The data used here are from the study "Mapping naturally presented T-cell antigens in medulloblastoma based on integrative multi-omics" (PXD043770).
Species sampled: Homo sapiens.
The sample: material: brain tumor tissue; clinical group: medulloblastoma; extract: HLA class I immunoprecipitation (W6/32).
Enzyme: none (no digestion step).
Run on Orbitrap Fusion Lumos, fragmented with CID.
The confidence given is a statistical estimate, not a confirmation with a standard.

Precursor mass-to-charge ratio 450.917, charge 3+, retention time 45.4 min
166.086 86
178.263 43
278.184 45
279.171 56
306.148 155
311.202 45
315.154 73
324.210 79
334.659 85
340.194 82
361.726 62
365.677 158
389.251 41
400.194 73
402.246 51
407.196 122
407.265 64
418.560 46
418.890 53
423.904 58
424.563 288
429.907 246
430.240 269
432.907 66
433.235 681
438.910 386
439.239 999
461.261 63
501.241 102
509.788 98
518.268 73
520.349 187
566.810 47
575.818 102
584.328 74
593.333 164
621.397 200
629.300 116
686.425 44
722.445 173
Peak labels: 621.40 is y5+; 520.35 is y4+; 722.45 is y6+; 593.33 is b10++; 365.68 is b6++; 306.15 is b5-H2O++; 407.20 is b7-H2O++; 629.30 is b5+; 501.24 is b4+; 166.09 is y1+; 584.33 is b10-H2O++; 400.19 is b3+; 315.15 is b5++; 407.27 is y3+; 361.73 is y6++; 279.17 is y2+; 311.20 is y5++
What it could be: {"RENTQTTIKLF": "99%"}
Theoretical neutral mass: 1349.7303 Da; Intensity explained: 33%; Cleavages seen: 8 of 10; Source protein: Heterogeneous nuclear ribonucleoprotein K (HNRNPK, P61978); Residues: 171-181; Protein's organism: Homo sapiens; Observed mass: 1349.729 Da; Order taken from the database: R1-N3